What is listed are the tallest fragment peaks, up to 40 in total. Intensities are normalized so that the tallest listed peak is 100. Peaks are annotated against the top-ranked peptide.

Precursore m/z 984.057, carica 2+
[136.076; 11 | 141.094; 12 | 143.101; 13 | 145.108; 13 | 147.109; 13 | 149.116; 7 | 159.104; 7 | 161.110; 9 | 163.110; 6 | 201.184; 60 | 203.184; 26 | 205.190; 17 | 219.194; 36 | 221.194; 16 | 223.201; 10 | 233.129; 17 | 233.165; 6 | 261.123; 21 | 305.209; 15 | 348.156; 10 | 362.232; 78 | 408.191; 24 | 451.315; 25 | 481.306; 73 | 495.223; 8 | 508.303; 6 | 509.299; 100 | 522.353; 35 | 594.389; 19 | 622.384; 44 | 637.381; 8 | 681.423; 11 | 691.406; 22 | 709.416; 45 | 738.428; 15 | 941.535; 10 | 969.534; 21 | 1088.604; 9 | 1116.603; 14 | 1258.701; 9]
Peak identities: y1+ 451.32 | y2+ 522.35 | y3+ 637.38 | y4+ 738.43 | y8+ 1258.70 | b1+ 362.23 | b2+ 509.30 | b3+ 622.38 | b4+ 709.42 | b6+ 969.53 | b7+ 1116.60 | b4-H2O+ 691.41 | a2+ 481.31 | a3+ 594.39 | a4+ 681.42 | a6+ 941.54 | a7+ 1088.60 | internal PY-CO 233.13 | internal PY 261.12 | internal SPY 348.16 | internal PYF 408.19 | internal SPYF 495.22 | imm(Y) 136.08 | cleaved tag 305.21
Best hit: (+304.21)-GFISPYFITDAK(+304.21)
Certainty: 99%
Also possible: none in contention
Modified residues: an iTRAQ 8-plex tag on the N-terminus and an iTRAQ 8-plex tag on K12 | Monoisotopic mass: 1966.1025 Da | Protein: Mitochondria-targeted chaperonin (CPN60_1, B7FQ72) | Residues: 222-233 | Organism: Phaeodactylum tricornutum | Precursor neutral mass: 1966.099 Da | Order taken from the database: P5-Y6

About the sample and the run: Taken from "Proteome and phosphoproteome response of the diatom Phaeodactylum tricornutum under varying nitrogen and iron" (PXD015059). This sample is of Phaeodactylum tricornutum origin. Conditions of this sample: material: cells. Digestion protease: trypsin. The instrument was LTQ Orbitrap Velos.